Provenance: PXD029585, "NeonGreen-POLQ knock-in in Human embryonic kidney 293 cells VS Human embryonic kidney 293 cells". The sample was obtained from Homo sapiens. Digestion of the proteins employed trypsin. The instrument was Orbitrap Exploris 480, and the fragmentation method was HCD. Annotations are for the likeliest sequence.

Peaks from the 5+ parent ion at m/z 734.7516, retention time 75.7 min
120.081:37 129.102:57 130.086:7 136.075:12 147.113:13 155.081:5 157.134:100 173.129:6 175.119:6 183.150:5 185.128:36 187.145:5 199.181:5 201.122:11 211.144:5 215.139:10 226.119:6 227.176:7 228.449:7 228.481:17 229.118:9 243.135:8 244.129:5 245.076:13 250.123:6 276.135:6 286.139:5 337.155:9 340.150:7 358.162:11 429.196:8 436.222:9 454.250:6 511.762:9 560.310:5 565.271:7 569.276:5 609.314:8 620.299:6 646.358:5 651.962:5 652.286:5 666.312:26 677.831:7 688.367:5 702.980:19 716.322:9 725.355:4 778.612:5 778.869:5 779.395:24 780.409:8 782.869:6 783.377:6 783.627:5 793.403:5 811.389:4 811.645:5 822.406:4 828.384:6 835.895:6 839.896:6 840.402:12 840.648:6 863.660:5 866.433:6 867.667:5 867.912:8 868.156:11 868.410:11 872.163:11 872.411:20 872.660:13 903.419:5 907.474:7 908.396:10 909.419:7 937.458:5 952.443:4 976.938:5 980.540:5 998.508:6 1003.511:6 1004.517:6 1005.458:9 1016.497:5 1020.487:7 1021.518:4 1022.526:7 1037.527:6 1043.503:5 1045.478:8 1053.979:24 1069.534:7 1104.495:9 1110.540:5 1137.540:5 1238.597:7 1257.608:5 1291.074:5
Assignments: 147.113 y1 +K | 250.123 y2 +C | 337.155 y3 +S | 436.222 y4 +V | 565.271 y5 +E | 666.312 y6 +T | 779.395 y7 +I | 454.250 y8 2+ +K | 1022.526 y9 +D | 511.762 y9 2+ | 1137.540 y10 +D | 569.276 y10 2+ | 1238.597 y11 +T | 908.396 y16 2+ | 976.938 y17 2+ +H | 1005.458 y18 2+ +G | 1053.979 y19 2+ +P | 702.980 y19 3+ | 1104.495 y20 2+ +T | 828.384 y22 3+ +FQ | 1043.503 y28 3+ | 185.128 b2 +AL | 429.196 b4 +ED | 811.389 b22 3+ | 129.102 y1-H2O | 130.086 y1-NH3 | 1004.517 y9-H2O | 822.406 b15-NH3 2+ | 157.134 a2 | 155.081 internal-PG | 187.145 internal-IT-CO | 201.122 internal-DL-CO | 215.139 internal-IT | 229.118 internal-DL | 243.135 internal-LE | 244.129 internal-DK | 245.076 internal-ED | 276.135 internal-FQ | 340.150 internal-LED-H2O | 358.162 internal-LED | 120.081 immonium F
Proposed peptide: ALEDLAGFKELFQTPGHTEESMTDDKITEVSCK (prob. 99%)
Error: -0.3 ppm
Intensity explained: 59%
From protein: Proliferation marker protein Ki-67 (MKI67, P46013)
Species: Homo sapiens
Residues whose order the peaks leave open: A1-L2, E3-D4, A6-L11, F12-Q13, T18-M22